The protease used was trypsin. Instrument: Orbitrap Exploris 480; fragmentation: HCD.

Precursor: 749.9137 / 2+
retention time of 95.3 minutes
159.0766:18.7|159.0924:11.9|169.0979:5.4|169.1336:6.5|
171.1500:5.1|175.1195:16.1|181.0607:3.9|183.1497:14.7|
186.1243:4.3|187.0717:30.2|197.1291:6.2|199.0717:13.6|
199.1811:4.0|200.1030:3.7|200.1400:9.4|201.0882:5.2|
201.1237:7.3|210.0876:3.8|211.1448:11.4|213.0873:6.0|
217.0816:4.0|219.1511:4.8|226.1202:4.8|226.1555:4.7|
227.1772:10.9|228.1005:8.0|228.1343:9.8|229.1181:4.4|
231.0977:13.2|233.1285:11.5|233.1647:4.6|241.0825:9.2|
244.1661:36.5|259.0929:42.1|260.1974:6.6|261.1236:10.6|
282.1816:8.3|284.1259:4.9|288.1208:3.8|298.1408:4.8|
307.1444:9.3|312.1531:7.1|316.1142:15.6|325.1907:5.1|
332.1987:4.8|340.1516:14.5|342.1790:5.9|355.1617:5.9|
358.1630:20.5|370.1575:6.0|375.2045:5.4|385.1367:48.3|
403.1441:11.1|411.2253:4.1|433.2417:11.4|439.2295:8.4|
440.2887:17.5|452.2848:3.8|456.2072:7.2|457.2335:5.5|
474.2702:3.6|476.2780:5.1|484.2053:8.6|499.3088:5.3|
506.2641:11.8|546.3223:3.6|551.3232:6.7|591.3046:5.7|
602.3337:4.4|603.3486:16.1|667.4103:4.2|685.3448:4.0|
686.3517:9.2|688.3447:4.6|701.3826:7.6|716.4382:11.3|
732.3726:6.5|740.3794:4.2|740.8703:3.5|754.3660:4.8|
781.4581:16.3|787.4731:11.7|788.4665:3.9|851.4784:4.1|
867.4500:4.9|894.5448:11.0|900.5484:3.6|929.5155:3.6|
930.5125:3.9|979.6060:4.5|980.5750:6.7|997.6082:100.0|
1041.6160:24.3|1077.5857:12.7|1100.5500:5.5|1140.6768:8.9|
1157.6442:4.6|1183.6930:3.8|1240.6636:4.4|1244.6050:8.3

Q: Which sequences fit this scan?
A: DAESVPLALGLTGQK (99%)

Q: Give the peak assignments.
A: {"a2": 159.0766, "b2": 187.0717, "int. PLA": 282.1816, "a3": 288.1208, "b3": 316.1142, "y3": 332.1987, "b4-H2O": 385.1367, "b4": 403.1441, "y4": 433.2417, "int. PLALG": 452.2848, "b5-H2O": 484.2053, "y10(2+)": 499.3088, "y5": 546.3223, "y6": 603.3486, "y7": 716.4382, "y8": 787.4731, "y9": 900.5484, "y10-H2O": 979.6060, "y10-NH3": 980.5750, "y10": 997.6082, "y12": 1183.6930}

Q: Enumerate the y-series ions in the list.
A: y3, y4, y5, y6, y7, y8, y9, y10 and y12.

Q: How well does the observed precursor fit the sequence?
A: A theoretical m/z of 749.9092 puts the error at +6.0 ppm.